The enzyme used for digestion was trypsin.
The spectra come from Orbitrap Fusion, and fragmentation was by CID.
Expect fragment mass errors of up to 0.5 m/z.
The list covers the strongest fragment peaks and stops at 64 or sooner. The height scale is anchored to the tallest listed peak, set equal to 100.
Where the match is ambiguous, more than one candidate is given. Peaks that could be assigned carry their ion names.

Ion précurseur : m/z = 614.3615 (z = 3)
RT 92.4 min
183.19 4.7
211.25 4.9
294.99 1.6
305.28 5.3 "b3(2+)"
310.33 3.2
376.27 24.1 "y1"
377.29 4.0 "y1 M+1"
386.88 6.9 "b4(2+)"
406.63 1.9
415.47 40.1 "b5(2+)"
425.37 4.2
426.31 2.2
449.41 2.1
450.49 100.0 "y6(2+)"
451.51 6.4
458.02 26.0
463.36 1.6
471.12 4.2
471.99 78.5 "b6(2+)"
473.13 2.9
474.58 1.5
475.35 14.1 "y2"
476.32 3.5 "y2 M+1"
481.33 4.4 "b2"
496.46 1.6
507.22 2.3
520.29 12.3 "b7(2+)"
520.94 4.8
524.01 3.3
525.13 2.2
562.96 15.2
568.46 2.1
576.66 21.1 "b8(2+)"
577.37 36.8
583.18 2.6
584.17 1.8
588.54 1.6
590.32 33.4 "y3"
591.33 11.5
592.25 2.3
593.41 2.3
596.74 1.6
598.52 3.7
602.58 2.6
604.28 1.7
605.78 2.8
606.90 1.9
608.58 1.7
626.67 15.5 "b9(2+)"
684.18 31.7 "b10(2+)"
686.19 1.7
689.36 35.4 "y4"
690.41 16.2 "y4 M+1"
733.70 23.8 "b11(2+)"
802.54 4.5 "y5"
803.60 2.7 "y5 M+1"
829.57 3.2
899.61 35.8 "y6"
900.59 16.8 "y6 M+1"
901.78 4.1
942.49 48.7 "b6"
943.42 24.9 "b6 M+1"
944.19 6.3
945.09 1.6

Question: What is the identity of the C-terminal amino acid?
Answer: Residue: lysine (K).

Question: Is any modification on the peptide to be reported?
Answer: Yes, the peptide carries a TMT 6/10/11-plex tag on the N-terminus and a TMT 6/10/11-plex tag on K12.

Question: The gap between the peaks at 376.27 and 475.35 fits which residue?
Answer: They sit 99.08 apart, and that matches valine (V) (residue mass 99.07).

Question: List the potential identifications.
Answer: (tmt)-NHQYGLPIVDVK(tmt), very strong, 99%

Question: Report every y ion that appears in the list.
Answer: y1, y2, y3, y4, y5 and y6.

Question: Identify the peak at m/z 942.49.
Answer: mz=942.49; ion=b6; description=the first 6 residues (NHQYGL), charge 1+

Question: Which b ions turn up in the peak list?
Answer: b2, b3, b4, b5, b6, b7, b8, b9, b10 and b11.

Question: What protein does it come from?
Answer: Nucleolar protein 10 (PAPYR_9278, A0ABQ8UDI8), residues 268 to 279.